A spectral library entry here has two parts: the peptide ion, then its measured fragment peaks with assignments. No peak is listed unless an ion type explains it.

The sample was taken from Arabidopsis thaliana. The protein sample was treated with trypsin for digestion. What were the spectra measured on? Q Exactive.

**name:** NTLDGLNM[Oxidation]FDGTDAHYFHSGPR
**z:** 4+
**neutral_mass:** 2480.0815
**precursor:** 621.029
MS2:
416.230 / 17% = y4; 432.213 / 3% = y7²⁺; 483.220 / 6% = b5-H2O
500.744 / 21% = y8²⁺; 536.265 / 27% = y9²⁺; 553.286 / 21% = y5
585.263 / 5% = y15³⁺; 593.769 / 12% = y10²⁺; 644.296 / 11% = y11²⁺
663.801 / 11% = y12-H2O²⁺; 672.810 / 93% = y12²⁺; 700.358 / 43% = y6
710.346 / 13% = b7-H2O; 721.322 / 23% = y13-H2O²⁺; 730.327 / 100% = y13²⁺
794.851 / 16% = y14-H2O²⁺; 803.860 / 87% = y14²⁺; 845.384 / 16% = y15-CH4SO²⁺
857.385 / 6% = b8-H2O; 863.419 / 71% = y7; 877.374 / 17% = y15²⁺
902.399 / 14% = y16-CH4SO²⁺; 925.896 / 14% = y16-NH3²⁺; 934.396 / 21% = y16²⁺
1000.481 / 35% = y8; 1071.519 / 15% = y9; 1186.545 / 15% = y10
1344.610 / 13% = y12
Confidence: 0.99

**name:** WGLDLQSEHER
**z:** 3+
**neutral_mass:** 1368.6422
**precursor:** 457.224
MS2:
451.550 / 28% = p-NH3³⁺; 507.238 / 22% = y8²⁺; 570.264 / 21% = y4
592.297 / 23% = y10²⁺; 657.293 / 100% = y5; 768.330 / 24% = y6-NH3
785.357 / 58% = y6; 898.433 / 45% = y7; 1013.460 / 30% = y8
Confidence: 0.99

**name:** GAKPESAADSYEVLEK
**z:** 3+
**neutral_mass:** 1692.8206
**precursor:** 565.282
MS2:
389.242 / 38% = y3; 488.303 / 53% = y4; 552.276 / 44% = b6-H2O
570.286 / 30% = b6; 599.343 / 22% = y5-H2O; 617.350 / 82% = y5
623.311 / 22% = b7-H2O; 641.324 / 100% = b7; 712.367 / 24% = b8
780.421 / 72% = y6; 827.394 / 18% = b9; 847.420 / 18% = p²⁺
867.444 / 60% = y7; 982.477 / 68% = y8
Confidence: 0.99